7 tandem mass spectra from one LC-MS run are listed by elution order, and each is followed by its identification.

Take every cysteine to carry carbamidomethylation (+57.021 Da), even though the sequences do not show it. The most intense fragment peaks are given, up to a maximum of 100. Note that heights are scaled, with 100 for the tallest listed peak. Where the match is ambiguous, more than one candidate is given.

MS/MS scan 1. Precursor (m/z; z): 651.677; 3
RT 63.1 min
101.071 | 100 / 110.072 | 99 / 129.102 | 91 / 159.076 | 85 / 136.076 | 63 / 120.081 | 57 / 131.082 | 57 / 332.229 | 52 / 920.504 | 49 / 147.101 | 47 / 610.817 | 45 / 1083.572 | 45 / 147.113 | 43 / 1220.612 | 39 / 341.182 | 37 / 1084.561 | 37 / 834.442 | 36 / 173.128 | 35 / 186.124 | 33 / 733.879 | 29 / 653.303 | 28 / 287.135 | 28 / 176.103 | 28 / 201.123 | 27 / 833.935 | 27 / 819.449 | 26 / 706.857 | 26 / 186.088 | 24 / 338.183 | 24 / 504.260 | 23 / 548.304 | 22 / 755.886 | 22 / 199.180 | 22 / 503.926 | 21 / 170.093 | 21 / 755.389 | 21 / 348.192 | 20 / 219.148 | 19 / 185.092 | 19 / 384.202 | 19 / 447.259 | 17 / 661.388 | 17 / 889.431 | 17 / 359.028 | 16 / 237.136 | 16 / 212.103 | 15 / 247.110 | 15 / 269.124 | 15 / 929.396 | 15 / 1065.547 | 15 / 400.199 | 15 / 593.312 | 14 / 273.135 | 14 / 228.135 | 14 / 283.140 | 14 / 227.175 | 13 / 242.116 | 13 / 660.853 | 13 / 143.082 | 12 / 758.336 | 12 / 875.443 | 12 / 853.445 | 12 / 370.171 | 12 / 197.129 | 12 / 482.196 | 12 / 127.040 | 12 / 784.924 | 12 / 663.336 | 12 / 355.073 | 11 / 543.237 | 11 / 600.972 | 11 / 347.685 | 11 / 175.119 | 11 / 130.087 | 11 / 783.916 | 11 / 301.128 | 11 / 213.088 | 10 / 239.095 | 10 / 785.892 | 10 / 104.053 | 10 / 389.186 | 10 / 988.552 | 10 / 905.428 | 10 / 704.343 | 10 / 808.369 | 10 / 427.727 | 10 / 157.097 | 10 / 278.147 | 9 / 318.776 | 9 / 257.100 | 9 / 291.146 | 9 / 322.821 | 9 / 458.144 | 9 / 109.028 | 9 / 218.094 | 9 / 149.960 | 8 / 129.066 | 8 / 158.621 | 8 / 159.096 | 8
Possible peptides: {"TGQTVFVHYTGTLTDGKK": 0.99}
Peak labels:
ion	m/z
Q immonium	101.071
H immonium	110.072
F immonium	120.081
y1-H2O	129.102
y1-NH3	130.087
a2	131.082
Y immonium	136.076
y1	147.113
b2	159.076
b3-H2O	269.124
b3	287.135
y3	332.229
internal TVF	348.192
b4-H2O	370.171
internal FVH	384.202
internal VHY	400.199
y4	447.259
y5	548.304
y11²⁺	610.817
y6	661.388
y13²⁺	733.879
y8	819.449
y9	920.504
y10-H2O	1065.547
y10	1083.572

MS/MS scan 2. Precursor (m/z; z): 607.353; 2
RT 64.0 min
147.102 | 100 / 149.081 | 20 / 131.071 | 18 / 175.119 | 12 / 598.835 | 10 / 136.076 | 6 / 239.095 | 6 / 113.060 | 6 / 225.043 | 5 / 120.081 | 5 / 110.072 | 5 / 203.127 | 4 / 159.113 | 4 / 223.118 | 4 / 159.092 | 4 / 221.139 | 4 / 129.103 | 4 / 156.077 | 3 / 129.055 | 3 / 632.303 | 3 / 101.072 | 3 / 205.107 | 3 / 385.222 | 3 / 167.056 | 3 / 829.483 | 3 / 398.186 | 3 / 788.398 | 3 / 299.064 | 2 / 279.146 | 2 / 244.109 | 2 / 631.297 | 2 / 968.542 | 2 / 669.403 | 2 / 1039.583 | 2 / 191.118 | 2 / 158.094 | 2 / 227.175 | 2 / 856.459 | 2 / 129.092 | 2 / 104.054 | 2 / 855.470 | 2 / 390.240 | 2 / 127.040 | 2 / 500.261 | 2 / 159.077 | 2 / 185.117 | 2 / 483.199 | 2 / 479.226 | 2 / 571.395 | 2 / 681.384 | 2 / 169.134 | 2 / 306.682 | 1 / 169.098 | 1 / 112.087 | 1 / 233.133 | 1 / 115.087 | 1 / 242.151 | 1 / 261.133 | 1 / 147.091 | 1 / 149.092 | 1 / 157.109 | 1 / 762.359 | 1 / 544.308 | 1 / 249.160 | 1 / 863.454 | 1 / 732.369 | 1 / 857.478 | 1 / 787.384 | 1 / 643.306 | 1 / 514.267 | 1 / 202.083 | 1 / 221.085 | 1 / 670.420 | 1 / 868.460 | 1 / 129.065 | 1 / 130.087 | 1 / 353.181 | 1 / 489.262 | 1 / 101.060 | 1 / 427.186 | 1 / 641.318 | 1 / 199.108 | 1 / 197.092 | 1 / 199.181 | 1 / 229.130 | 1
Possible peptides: {"RLDEEVLLAR": 0.90}
Peak labels:
ion	m/z
R-NH3 immonium	112.087
y1-H2O	157.109
y1-NH3	158.094
y1	175.119
y2-NH3	229.130
b3	385.222
b4	514.267
y5	571.395
parent-NH3²⁺	598.835
b5	643.306
y7	829.483
b7	855.470
b8	968.542
b9	1039.583

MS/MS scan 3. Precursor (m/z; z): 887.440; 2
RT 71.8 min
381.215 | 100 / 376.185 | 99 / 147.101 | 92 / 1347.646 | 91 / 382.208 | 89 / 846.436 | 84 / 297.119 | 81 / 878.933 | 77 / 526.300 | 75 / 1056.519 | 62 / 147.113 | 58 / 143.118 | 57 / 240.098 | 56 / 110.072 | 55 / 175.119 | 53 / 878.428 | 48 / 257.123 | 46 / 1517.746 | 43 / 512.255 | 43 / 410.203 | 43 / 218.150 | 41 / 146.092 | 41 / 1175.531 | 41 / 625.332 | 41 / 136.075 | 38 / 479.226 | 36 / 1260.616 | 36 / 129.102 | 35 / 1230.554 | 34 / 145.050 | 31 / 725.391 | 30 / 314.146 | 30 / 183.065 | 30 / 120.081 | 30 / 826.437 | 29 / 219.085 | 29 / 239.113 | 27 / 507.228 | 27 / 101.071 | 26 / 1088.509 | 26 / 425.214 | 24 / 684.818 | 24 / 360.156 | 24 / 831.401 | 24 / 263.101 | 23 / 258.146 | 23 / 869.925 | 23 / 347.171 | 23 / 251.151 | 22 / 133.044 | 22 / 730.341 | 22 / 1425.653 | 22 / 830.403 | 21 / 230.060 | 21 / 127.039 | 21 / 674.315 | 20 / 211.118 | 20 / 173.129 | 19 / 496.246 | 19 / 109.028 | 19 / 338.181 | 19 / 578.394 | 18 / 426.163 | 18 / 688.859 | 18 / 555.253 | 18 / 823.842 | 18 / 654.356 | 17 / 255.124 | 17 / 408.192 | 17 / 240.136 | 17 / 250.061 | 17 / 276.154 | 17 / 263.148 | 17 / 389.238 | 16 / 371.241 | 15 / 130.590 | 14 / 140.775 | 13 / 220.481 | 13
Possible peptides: {"QQGISGFTETAQHLEK": 0.99}
Peak labels:
ion	m/z
a1	101.071
H immonium	110.072
F immonium	120.081
y1-H2O	129.102
y1	147.113
b2-H2O	239.113
b2-NH3	240.098
b2	257.123
y2-H2O	258.146
y2	276.154
b3-NH3	297.119
b3	314.146
y3	389.238
b4-NH3	410.203
b5-H2O	496.246
y4	526.300
y5	654.356
y6	725.391
y7	826.437
parent-H2O²⁺	878.428
parent-H2O²⁺ isotope	878.933
y9	1056.519
y11	1260.616
y12	1347.646
y14	1517.746

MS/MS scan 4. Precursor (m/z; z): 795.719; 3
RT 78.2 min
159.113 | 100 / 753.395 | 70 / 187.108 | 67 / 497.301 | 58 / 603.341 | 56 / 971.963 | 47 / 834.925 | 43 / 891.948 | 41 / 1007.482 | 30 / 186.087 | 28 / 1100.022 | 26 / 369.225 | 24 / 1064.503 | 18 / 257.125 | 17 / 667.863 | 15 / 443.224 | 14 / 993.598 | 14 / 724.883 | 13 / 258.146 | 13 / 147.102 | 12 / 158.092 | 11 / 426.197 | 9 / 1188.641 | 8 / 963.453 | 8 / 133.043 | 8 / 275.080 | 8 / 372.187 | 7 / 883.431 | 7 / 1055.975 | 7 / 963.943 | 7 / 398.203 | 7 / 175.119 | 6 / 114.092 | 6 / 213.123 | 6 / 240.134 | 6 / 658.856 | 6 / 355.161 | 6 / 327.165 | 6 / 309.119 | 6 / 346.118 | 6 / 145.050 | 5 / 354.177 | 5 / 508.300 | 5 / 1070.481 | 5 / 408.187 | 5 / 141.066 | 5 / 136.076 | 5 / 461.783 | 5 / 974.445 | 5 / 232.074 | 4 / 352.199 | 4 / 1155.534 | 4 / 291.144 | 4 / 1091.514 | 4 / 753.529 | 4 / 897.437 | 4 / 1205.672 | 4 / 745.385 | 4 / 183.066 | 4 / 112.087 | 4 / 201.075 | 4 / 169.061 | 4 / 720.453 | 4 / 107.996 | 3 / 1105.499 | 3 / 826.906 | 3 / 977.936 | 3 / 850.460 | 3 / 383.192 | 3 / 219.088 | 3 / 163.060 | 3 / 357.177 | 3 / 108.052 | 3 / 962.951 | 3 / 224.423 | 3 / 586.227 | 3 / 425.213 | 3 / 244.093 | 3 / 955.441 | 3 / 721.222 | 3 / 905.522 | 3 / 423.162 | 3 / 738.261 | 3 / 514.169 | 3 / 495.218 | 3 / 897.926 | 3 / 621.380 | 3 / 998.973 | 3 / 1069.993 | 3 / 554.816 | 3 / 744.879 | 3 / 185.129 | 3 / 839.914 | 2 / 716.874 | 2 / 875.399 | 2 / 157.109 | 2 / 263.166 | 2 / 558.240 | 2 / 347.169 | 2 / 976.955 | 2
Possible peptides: {"SVANACNYGNEPDAGQVLRPPR": 0.99}
Peak labels:
ion	m/z
R-NH3 immonium	112.087
C(cam) immonium	133.043
Y immonium	136.076
y1-H2O	157.109
y1-NH3	158.092
a2	159.113
y1	175.119
internal AN	186.087
b2	187.108
internal AC	232.074
b3-H2O	240.134
internal NE	244.093
internal ANA	257.125
b3	258.146
y4²⁺	263.166
internal CN	275.080
internal NAC	346.118
y3-NH3	352.199
b4-H2O	354.177
b4-NH3	355.161
y3	369.225
b4	372.187
b5-H2O	425.213
b5-NH3	426.197
b5	443.224
y8²⁺	461.783
y9²⁺	497.301
y4-NH3	508.300
y10²⁺	554.816
b6-NH3	586.227
y11²⁺	603.341
y5-NH3	621.380
y12-H2O²⁺	658.856
y12²⁺	667.863
y6-NH3	720.453
y13²⁺	724.883
y14-NH3²⁺	744.879
y14-NH3²⁺ isotope	745.385
y14²⁺	753.395
y15²⁺	834.925
y16-NH3²⁺	883.431
y16²⁺	891.948
y17-H2O²⁺	962.951
y17-NH3²⁺	963.453
y17²⁺	971.963
y9	993.598
y18-NH3²⁺	998.973
y18²⁺	1007.482
y19²⁺	1064.503
y20-NH3²⁺	1091.514
y20²⁺	1100.022
y11-NH3	1188.641
y11	1205.672

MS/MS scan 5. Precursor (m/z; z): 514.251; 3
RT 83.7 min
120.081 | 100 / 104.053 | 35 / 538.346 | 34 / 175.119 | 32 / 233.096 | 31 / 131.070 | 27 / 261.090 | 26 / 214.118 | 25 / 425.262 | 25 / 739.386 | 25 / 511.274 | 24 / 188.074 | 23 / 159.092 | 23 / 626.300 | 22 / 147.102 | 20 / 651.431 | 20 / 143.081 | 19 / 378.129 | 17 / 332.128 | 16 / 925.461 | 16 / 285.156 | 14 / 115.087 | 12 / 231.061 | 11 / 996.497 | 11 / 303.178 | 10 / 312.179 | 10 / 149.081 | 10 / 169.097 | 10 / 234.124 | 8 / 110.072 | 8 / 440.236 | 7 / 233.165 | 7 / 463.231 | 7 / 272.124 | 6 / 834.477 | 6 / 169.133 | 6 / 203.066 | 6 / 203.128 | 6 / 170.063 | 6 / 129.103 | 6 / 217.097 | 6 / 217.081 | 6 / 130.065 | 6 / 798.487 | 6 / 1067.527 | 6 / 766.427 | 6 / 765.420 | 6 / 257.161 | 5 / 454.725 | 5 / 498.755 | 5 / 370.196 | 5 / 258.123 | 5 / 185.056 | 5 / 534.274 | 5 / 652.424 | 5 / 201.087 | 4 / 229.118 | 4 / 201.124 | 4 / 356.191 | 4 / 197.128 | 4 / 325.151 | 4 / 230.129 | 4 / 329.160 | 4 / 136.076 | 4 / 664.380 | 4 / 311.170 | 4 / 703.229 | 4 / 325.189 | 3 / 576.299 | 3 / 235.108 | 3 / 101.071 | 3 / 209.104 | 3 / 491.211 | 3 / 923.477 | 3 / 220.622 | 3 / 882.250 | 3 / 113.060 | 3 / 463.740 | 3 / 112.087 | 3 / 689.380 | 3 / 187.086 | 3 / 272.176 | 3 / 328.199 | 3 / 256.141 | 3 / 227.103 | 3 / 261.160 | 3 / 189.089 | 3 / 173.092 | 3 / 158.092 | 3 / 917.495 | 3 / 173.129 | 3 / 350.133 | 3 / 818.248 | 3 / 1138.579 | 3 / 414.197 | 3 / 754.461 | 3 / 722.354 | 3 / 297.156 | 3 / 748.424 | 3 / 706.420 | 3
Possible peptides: {"MEAAAAAWLDAHGAR": 0.99}
Peak labels:
ion	m/z
M immonium	104.053
H immonium	110.072
R-NH3 immonium	112.087
y1-NH3	158.092
W immonium	159.092
y1	175.119
internal AAA	214.118
y4²⁺	220.622
a2	233.096
y5²⁺	256.141
b2	261.090
internal EAA	272.124
internal AAAA	285.156
y3	303.178
internal AAW	329.160
b3	332.128
y7²⁺	370.196
y4	440.236
y8-NH3²⁺	454.725
y8²⁺	463.231
y9²⁺	498.755
y5	511.274
y10²⁺	534.274
y6	626.300
y7-NH3	722.354
y7	739.386
y8	925.461
y9	996.497
y10	1067.527
y11	1138.579
Another precursor seems to contribute: DDFLLLHR (2+), giving b2 231.061, y2 312.179, b3 378.129, y3 425.262, b4 491.211, y4 538.346, y5 651.431

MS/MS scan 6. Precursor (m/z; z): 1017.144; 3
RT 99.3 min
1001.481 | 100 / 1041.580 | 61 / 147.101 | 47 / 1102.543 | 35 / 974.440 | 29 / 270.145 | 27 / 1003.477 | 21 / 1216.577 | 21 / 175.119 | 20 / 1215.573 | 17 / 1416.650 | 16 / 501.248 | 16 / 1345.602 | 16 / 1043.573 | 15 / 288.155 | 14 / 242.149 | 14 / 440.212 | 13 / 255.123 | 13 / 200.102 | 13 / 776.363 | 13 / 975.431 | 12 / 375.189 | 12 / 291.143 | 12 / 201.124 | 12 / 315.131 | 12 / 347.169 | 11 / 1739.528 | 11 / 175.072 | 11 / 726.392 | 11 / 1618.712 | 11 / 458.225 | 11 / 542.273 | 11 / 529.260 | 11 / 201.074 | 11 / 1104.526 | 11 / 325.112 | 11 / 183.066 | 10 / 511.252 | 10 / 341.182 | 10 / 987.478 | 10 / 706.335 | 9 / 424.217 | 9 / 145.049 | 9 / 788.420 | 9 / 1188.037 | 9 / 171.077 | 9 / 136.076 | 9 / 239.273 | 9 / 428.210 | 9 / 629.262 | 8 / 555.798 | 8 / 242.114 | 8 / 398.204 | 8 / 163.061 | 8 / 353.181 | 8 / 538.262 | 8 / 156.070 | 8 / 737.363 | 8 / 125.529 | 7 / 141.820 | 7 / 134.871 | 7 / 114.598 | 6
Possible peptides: {"SSLSTAQLQADPTMTTANETPGAAYETHR": 0.90}
Peak labels:
ion	m/z
Y immonium	136.076
b2	175.072
y1	175.119
internal GAA	200.102
b3-H2O	270.145
b3	288.155
internal QAD	315.131
b4	375.189
b5-H2O	458.225
y9²⁺	501.248
b6-H2O	529.260
y4	542.273
y6	776.363
b8	788.420
y18²⁺	974.440
y9	1001.481
b11	1102.543
y22²⁺	1188.037
y12	1345.602
y13	1416.650

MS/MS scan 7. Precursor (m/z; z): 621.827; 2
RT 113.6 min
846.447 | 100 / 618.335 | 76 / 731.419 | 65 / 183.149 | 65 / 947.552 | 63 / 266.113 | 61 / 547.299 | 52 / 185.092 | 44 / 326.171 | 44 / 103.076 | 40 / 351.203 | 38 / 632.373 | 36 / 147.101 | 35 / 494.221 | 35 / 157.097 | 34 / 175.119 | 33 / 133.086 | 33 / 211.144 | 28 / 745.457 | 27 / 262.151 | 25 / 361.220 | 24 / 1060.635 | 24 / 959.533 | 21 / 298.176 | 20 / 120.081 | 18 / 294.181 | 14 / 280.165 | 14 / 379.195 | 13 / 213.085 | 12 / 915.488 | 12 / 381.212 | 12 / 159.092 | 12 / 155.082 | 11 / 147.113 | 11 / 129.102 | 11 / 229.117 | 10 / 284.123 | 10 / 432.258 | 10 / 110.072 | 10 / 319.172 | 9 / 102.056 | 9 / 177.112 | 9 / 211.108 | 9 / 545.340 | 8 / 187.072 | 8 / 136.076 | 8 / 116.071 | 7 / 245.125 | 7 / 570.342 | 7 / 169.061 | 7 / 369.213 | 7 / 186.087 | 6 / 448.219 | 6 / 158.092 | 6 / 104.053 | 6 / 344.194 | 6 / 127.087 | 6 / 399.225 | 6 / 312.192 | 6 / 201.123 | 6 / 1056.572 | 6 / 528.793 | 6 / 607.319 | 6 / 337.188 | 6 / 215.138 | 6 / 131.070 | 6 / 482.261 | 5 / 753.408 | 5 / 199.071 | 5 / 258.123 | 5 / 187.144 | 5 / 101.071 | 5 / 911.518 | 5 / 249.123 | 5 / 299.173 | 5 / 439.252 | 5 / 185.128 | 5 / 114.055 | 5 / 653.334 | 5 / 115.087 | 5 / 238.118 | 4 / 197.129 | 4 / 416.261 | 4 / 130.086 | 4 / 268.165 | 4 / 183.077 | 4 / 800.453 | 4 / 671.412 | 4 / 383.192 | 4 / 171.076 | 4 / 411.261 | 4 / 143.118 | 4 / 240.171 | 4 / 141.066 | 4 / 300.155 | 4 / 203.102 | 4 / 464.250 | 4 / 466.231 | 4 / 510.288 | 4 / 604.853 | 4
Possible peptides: {"EGPLDLAWVSR": 0.99}
Peak labels:
ion	m/z
a1	102.056
y1-NH3	158.092
W immonium	159.092
b2-H2O	169.061
y1	175.119
b2	187.072
y2-NH3	245.125
y2	262.151
b3-H2O	266.113
internal GPL	268.165
b3	284.123
internal DLA	300.155
internal PLD	326.171
y3-NH3	344.194
y3	361.220
b4-H2O	379.195
internal GPLD	383.192
internal PLDL	439.252
b5-H2O	494.221
y9²⁺	528.793
y4	547.299
y5	618.335
y6	731.419
y7	846.447
y8	959.533

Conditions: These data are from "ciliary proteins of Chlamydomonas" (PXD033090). organism=Chlamydomonas reinhardtii. The sample: strain: 21gr (CC-1690, mt+); genotype: wild type; material: cilia. Digested with trypsin. Instrument: Q Exactive HF (fragmentation by HCD).